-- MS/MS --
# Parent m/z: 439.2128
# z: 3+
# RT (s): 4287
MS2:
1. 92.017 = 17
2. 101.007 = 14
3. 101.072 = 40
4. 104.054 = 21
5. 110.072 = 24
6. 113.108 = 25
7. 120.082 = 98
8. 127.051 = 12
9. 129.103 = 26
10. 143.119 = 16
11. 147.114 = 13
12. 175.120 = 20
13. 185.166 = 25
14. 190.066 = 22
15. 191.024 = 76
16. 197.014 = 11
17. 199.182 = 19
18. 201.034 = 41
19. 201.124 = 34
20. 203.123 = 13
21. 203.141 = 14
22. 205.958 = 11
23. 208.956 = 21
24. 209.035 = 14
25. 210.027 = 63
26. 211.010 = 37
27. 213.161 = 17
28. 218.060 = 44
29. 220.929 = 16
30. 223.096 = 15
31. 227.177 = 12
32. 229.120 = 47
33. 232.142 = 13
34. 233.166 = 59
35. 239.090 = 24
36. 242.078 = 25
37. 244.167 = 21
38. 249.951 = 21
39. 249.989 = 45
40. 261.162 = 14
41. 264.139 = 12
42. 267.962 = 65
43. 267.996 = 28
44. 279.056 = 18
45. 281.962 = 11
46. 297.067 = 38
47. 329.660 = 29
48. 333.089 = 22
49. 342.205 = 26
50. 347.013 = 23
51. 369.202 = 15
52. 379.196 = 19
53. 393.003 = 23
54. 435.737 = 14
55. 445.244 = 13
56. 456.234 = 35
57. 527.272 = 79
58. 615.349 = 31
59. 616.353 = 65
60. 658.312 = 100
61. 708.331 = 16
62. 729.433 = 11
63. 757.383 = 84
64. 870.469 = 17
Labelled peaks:
  175.120 y(1)
  232.142 y(2)
  369.202 y(3)
  456.234 y(4)
  527.272 y(5)
  264.139 y(5)²⁺
  658.312 y(6)
  329.660 y(6)²⁺
  757.383 y(7)
  379.196 y(7)²⁺
  870.469 y(8)
  435.737 y(8)²⁺
  218.060 b(2)
  333.089 b(3)
  190.066 a(2)
  342.205 int DLI
  104.054 immonium M
  110.072 immonium H
Call: GC[Carbamidomethyl]DLIVMASHGR [confident, 99%]
Modifications: carbamidomethylation on C2 | Molecular formula: C53H90N18O17S2 | Precursor error: -0.5 ppm | Backbone bonds with an ion: 10 of 11 | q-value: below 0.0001 | Precursor neutral mass: 1314.617 Da

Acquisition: Proteins were cut into peptides with trypsin. These spectra were measured on Q Exactive.